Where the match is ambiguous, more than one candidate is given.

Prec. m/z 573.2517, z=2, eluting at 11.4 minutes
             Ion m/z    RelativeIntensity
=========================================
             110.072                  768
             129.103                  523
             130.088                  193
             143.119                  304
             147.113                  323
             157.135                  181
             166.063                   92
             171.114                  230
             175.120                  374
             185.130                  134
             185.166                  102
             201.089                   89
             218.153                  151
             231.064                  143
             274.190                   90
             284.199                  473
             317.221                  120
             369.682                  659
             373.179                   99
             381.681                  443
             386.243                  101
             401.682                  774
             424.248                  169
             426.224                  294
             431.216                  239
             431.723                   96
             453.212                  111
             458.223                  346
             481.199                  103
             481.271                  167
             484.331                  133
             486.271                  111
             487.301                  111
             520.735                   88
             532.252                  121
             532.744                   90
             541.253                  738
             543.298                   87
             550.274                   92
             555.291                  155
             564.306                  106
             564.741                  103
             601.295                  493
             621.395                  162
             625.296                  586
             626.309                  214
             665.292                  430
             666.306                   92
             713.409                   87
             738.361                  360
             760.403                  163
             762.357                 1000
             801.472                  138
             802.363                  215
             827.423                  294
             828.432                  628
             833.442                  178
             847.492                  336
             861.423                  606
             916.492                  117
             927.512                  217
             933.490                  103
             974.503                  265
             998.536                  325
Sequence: DDLHDDLM(+15.99)R (almost certain)
Mods: oxidation on M8
Chemical formula: C45H72N14O19S
Theoretical neutral mass: 1144.4819 Da
Precursor error: +6.1 ppm
Explained intensity: 37%
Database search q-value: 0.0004
From protein: UTP--glucose-1-phosphate uridylyltransferase (DEACI_0267, A0A8S0WVJ6)
Position in protein: 274-282
Taxon: Acididesulfobacillus acetoxydans
Stretches of unproven order: D6-M8
Assignments: 110.072: H immonium | 175.120: y1 | 231.064: b2 | 369.682: y6-CH4SO 2+ | 401.682: y6 2+ | 426.224: y7-CH4SO 2+ | 453.212: a4 | 458.223: y7 2+ | 481.199: b4 | 486.271: y4-CH4SO | 532.252: y4-H2O | 541.253: parent-CH4SO 2+ | 550.274: y4 | 564.741: parent-NH3 2+ | 601.295: y5-CH4SO | 665.292: y5 | 738.361: y6-CH4SO | 802.363: y6

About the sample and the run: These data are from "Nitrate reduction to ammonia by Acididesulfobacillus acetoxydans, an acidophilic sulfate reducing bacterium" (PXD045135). The sample was taken from Acididesulfobacillus acetoxydans. The sample: strain: DSM 29876; material: cells; medium: anoxic basal medium with glycerol and yeast extract; time: mid-exponential phase; treatment: nitrate as electron acceptor (20 mM nitrate). The proteins were cleaved with trypsin. Instrument = Orbitrap Exploris 480; fragmentation = HCD.